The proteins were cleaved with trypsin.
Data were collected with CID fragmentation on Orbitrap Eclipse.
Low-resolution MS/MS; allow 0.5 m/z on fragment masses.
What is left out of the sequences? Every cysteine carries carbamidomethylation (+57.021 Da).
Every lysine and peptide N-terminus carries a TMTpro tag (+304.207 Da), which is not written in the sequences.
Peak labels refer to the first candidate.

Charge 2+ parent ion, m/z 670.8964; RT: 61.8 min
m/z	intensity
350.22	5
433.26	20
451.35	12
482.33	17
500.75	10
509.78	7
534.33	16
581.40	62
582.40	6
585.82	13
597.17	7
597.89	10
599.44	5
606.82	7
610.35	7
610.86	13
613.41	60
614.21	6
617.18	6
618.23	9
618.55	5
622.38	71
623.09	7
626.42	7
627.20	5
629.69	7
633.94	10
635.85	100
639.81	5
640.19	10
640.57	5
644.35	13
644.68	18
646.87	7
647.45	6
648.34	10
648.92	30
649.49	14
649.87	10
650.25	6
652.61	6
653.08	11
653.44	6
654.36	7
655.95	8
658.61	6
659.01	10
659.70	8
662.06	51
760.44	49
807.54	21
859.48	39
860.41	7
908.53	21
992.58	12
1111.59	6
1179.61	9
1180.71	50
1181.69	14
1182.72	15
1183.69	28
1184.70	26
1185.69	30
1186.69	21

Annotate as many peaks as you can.
b1+ at 433.26, y4+ at 482.33, b2+ at 534.33, y5+ at 581.40, y5+ M+1 at 582.40, b3-H2O+ or b8++ at 613.41, precursor-H2O++ at 662.06, b4+ at 760.44, y7+ at 807.54, b5+ at 859.48, b5+ M+1 at 860.41, y8+ at 908.53

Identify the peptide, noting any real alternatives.
QTPEVPLRP
Assignment confidence: 98%

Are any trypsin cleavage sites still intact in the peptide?
None were missed.

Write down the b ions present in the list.
b1, b2, b4 and b5.